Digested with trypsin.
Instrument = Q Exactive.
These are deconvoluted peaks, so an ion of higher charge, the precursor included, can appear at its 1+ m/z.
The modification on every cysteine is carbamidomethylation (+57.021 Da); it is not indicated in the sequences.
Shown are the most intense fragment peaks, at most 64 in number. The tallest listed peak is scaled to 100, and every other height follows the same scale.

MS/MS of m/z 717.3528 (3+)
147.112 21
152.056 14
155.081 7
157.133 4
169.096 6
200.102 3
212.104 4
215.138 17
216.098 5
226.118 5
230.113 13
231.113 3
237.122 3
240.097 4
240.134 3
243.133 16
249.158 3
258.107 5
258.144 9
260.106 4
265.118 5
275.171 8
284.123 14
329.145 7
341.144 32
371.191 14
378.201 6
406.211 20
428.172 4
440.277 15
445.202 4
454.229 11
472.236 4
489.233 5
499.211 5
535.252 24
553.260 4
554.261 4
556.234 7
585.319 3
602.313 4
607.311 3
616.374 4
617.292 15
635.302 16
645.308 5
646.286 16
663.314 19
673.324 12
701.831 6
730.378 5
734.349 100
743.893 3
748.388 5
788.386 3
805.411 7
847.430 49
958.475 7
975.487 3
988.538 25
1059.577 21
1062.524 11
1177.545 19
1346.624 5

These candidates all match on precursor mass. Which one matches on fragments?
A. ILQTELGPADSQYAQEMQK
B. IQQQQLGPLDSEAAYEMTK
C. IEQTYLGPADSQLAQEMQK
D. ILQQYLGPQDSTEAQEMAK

Answer: C
How many b and y ions does each candidate match? 7 for A, 1 for B, 18 for C and 1 for D.

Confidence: 0.99
Peak identities: 147.112 (y1); 155.081 (GP internal); 169.096 (PA internal); 200.102 (AQ internal); 212.104 (QT-H2O internal); 215.138 (a2); 216.098 (SQ internal); 226.118 (GPA internal); 230.113 (QT internal); 237.122 (TY-CO internal); 240.097 (EQ-H2O internal); 243.133 (b2); 258.107 (EQ internal); 258.144 (y2-NH3); 260.106 (MQ internal); 265.118 (TY internal); 275.171 (y2); 284.123 (PAD internal); 329.145 (AQE internal); 341.144 (GPAD internal); 371.191 (b3); 378.201 (TYL internal); 406.211 (y3); 454.229 (b4-H2O); 472.236 (b4); 499.211 (PADSQ internal); 535.252 (y4); 607.311 (a5); 617.292 (b5-H2O); 635.302 (b5); 645.308 (y5-H2O); 646.286 (y5-NH3); 663.314 (y5); 673.324 (y12²⁺); 701.831 (y13²⁺); 730.378 (b6-H2O); 734.349 (y6); 748.388 (b6); 788.386 (b7-NH3); 805.411 (b7); 847.430 (y7); 958.475 (y8-NH3); 975.487 (y8); 1062.524 (y9); 1177.545 (y10)